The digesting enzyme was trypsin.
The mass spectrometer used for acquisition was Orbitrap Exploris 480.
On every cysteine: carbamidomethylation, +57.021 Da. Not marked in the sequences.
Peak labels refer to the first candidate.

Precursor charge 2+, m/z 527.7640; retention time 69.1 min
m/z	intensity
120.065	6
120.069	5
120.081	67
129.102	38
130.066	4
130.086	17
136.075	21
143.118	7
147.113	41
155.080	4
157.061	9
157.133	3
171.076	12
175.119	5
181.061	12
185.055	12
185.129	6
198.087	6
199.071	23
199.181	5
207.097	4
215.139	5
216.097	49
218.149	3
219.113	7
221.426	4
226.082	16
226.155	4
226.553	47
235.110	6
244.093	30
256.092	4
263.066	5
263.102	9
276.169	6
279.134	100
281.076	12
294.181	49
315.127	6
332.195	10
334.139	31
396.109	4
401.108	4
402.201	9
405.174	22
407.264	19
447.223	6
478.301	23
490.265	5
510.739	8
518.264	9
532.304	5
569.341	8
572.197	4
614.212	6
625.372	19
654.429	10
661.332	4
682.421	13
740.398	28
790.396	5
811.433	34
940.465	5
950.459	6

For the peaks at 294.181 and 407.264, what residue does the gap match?
The interval measures 113.083 and matches leucine or isoleucine (L/I), residue mass 113.084.

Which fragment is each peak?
{"y1": 147.113, "y2": 294.181, "y3": 407.264, "y4": 478.301, "y5": 625.372, "y6": 740.398, "y7": 811.433, "y8": 940.465, "b2": 244.093, "b3": 315.127, "y1-H2O": 129.102, "y1-NH3": 130.086, "y2-H2O": 276.169, "b2-H2O": 226.082, "a2": 216.097, "AL-CO internal": 157.133, "AL internal": 185.129, "FA internal": 219.113, "DF internal": 263.102, "FAL internal": 332.195, "ADF internal": 334.139, "ADFA internal": 405.174, "DFAL internal": 447.223, "F immonium": 120.081}

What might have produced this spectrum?
NEADFALFK [near certain]

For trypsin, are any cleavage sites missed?
There are none.

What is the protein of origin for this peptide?
Ribosomal protein uS12 methylthiotransferase RimO (rimO, H9UDW7), residues 13 to 21.

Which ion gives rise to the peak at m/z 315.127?
The annotation at m/z 315.127 is b3, which stands for the first 3 residues (NEA), charge 1+.